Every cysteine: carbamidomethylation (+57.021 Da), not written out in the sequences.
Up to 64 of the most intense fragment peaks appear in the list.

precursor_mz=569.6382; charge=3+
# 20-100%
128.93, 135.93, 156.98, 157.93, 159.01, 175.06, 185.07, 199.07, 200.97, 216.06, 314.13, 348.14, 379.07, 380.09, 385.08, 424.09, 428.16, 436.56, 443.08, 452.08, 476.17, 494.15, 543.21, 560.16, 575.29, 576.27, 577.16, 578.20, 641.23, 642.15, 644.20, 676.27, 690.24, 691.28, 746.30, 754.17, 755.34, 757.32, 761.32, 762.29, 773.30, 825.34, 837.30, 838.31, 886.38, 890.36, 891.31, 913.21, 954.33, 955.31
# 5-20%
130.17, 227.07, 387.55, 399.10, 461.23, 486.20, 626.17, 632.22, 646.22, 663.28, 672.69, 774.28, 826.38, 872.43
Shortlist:
1. SKEADLILM(ox)DVSLTR (99%)
Molecular formula: C72H127N19O26S; Calculated mass: 1705.8920 Da; Share of listed intensity explained: 31%; Protein match: Response regulator receiver protein (Tery_1902, Q114B7); Residues: 44-58; Residues the ladder does not order: S1-K2, E3-A4, D5-L6, S12-T14
Marked peaks:
* 156.98 = y1-H2O
* 175.06 = y1
* 216.06 = b2
* 379.07 = b7 2+
* 399.10 = b4-NH3
* 476.17 = y4
* 575.29 = y5
* 626.17 = b6-H2O
* 644.20 = b6
* 646.22 = y11 2+
* 690.24 = y6
* 691.28 = y6 13C
* 746.30 = y13 2+
* 757.32 = b7
* 837.30 = y7
* 838.31 = y7 13C

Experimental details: Organism: Trichodesmium erythraeum IMS101. The digesting enzyme was trypsin. Acquired on Orbitrap Fusion. Fragment m/z values are accurate only to about 0.5.